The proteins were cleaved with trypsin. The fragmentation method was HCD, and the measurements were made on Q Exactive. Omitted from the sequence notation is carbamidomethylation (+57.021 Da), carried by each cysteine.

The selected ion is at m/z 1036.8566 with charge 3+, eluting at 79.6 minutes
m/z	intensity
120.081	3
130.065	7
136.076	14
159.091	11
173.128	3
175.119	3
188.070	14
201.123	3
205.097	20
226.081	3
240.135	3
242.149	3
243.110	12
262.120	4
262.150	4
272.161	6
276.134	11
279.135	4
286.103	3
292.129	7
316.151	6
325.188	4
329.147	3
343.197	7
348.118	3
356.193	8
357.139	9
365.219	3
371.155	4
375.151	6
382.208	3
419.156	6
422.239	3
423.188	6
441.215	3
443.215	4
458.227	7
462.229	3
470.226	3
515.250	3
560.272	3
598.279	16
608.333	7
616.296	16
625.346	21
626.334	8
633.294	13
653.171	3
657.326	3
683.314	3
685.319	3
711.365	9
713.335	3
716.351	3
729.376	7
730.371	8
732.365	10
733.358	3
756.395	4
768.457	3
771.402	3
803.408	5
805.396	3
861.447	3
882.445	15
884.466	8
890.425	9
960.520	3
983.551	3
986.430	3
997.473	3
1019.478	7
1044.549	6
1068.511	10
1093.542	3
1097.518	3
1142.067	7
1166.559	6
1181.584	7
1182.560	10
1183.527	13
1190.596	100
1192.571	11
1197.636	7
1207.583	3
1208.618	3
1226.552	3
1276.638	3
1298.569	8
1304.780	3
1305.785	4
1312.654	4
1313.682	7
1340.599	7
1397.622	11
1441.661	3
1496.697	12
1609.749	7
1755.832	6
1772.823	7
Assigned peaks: 175.12 is y1 | 441.22 is y3 | 625.35 is y5 | 882.45 is y8 | 997.47 is y9 | 1068.51 is y10 | 1183.53 is y11 | 1298.57 is y12 | 1397.62 is y13 | 1496.70 is y14 | 805.40 is y15 2+ | 1772.82 is y16 | 1093.54 is y21 2+ | 1142.07 is y22 2+ | 1190.60 is y23 2+ | 375.15 is b4 | 616.30 is b7 | 729.38 is b8 | 1755.83 is y16-NH3 | 1181.58 is y23-H2O 2+ | 286.10 is b3-H2O | 357.14 is b4-H2O | 470.23 is b5-H2O | 598.28 is b7-H2O | 711.37 is b8-H2O | 242.15 is int. IAG | 272.16 is int. SAI | 325.19 is int. PGIG | 329.15 is int. ADAA | 343.20 is int. SAIA | 365.22 is int. GLPP | 422.24 is int. PPGIG | 136.08 is Imm-Y
Ranked matches:
  TDSAIAGLPPGIGSVYIVVDDADAADALHER (prob. 99%)
Modified residues: none | Calculated mass: 3107.5411 Da | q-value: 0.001 | Residues whose order the peaks leave open: T1-A4, I5-G7, G11-V15, A24-D26, A27-L28, H29-E30